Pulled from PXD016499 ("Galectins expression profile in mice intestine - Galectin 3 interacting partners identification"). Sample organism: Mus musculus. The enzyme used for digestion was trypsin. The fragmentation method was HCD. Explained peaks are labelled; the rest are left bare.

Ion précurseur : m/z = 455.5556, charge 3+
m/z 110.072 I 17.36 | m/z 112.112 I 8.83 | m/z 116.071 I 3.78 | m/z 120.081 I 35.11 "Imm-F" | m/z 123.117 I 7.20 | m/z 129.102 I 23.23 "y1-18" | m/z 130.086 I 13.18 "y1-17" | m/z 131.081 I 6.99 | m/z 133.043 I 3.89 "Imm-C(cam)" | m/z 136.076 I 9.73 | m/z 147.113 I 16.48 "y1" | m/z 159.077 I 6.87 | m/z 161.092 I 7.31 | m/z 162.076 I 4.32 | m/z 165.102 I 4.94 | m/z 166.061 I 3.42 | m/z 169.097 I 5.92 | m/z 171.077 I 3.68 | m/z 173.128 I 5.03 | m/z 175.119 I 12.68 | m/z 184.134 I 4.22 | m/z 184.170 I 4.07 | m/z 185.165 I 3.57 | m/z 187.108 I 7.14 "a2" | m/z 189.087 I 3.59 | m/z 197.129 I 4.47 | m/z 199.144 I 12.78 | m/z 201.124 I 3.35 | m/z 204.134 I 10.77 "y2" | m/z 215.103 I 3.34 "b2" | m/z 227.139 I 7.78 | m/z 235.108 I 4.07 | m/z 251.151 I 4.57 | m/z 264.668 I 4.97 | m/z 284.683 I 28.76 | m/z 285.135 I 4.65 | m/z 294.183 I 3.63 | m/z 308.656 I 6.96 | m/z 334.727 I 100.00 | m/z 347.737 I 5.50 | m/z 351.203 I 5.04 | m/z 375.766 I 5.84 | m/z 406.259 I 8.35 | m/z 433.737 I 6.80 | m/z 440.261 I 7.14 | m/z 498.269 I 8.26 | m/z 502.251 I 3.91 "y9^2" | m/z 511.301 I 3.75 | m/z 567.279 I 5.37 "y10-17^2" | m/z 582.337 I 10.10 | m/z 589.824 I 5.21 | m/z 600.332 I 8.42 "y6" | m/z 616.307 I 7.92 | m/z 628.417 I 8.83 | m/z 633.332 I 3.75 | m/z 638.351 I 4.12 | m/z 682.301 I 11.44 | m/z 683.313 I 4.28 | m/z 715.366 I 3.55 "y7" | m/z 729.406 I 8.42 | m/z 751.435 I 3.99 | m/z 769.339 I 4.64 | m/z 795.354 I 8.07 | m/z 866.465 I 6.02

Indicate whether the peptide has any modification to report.
Reportable modification: yes; carbamidomethylation on C4.

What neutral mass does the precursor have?
The expression (m/z − 1.00728) × 3 evaluates to 1363.645 Da.

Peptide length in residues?
Its length is 12 residues.

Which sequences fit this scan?
* VDFC[Carbamidomethyl]KDPDAIGK (confidence 0.99)